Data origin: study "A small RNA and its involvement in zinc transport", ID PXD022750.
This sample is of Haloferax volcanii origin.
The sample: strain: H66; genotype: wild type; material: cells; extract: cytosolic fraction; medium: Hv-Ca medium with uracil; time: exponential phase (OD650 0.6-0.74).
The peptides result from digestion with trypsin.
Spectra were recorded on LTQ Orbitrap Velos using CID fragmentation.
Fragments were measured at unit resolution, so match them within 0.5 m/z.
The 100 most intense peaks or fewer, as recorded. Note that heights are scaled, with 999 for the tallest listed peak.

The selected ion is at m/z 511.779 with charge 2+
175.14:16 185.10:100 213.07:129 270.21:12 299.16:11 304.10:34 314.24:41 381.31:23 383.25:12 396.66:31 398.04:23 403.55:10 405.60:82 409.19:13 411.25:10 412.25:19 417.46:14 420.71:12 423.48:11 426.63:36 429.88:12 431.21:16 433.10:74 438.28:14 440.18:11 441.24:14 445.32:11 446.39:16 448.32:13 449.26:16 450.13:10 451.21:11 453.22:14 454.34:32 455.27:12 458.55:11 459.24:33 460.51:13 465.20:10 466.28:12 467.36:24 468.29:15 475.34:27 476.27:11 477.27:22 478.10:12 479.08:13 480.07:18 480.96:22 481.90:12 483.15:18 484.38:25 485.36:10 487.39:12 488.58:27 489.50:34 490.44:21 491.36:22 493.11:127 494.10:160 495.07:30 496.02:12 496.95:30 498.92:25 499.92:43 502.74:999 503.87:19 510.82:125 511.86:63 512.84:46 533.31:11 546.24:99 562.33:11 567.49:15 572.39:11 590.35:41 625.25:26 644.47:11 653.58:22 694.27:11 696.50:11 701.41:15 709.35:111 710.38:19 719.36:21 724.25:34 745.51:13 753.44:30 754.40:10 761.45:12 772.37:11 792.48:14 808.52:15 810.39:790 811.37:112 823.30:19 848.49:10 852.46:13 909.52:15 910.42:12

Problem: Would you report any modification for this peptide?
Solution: None to report.

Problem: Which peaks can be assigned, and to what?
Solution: a2 185.10, b2 213.07, y2 304.10, b3 314.24, y6++ 405.60, y3 433.10, b4-H2O 459.24, b4 477.27, precursor-H2O++ 502.74, y4 546.24, b5 590.35, y5 709.35, y5 M+1 710.38, b6 719.36, y6 810.39, y6 M+1 811.37

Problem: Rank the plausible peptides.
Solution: LVTYLEER
Assignment confidence: 0.99

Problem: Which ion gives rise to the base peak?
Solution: The peak at m/z 502.74 is the ion precursor-H2O++, which here means the whole peptide after loss of water.

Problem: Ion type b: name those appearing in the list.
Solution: b2, b3, b4, b5 and b6.

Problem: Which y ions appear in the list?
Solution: y2, y3, y4, y5 and y6.

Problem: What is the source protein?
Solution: Amino acid ABC transporter permease (JK351_13410, A0A8T5D0A8), residues 261 to 268.